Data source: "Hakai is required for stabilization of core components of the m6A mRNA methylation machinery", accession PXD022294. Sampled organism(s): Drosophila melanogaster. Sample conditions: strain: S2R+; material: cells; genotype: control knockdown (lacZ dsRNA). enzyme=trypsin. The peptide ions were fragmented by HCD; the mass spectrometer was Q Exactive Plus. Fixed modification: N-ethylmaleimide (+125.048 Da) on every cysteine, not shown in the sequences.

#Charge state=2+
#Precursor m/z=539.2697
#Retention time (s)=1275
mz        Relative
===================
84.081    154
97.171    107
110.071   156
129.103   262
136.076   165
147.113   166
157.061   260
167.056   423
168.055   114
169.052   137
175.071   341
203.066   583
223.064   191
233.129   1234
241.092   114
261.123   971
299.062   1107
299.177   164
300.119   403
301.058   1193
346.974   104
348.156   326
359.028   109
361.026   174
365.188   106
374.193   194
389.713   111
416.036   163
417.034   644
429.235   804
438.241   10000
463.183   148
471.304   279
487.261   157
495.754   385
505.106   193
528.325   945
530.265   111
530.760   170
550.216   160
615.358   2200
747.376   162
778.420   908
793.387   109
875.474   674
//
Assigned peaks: y1 (147.11), y4 (471.30), y5 (528.33), y6 (615.36), y7 (778.42), y7++ (389.71), y8 (875.47), y8++ (438.24), y9++ (495.75), b2 (203.07), b3 (300.12), b4 (463.18), b5 (550.22), y1-H2O (129.10), y6-H2O++ (299.18), y8-H2O++ (429.24), a2 (175.07), prec-H2O++ (530.27), prec-NH3++ (530.76), internal PY-CO (233.13), internal PY (261.12), internal PYS (348.16), imm K-NH3 (84.08), imm Y (136.08)
Candidates:
1. SDPYSGPARK (99%)
Precursor mass error: -0.2 ppm
Share of listed intensity explained: 79%
Bonds covered: 7 of 9
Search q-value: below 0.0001
Protein's organism: Drosophila melanogaster
Order not fixed by the main ion series: P7-R9